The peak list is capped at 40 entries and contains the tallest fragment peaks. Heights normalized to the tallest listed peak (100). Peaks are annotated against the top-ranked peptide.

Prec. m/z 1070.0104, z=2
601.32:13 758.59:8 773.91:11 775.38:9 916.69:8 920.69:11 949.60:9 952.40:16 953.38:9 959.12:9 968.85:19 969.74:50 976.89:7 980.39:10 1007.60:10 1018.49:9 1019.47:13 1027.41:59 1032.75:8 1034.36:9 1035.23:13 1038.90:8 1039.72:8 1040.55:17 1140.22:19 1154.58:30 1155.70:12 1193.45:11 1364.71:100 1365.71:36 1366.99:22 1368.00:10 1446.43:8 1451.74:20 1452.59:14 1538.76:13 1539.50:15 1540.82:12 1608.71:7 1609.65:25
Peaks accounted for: 1364.71 is y12; 1365.71 is y12 iso1; 1154.58 is y10; 1451.74 is y13; 952.40 is y8; 1452.59 is y13 iso1; 1538.76 is y14; 601.32 is b6; 1155.70 is y10 iso1; 953.38 is y8 iso1; 775.38 is b8; 1608.71 is b16-NH3
Assignment: DVDSLASSPITTTSSYFYGK
Confidence: high
Mods: none; Elemental formula: C95H143N21O35; Calculated monoisotopic mass: 2138.0055 Da; Cleavages seen: 5 of 19; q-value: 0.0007; Measured neutral mass: 2138.006 Da

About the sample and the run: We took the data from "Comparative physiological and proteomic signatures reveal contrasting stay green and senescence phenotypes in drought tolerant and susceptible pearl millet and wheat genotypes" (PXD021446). The study's record names Triticum aestivum and [Pennisetum] glaucum subsp. monodii. Experimental condition: extract: total protein, SDS-PAGE pre-fractionated, in-gel tryptic digest. Digestion of the proteins employed trypsin. The fragmentation method was CID, and the measurements were made on LTQ Orbitrap Elite. Fragment masses are of low resolution, good to about 0.5 m/z.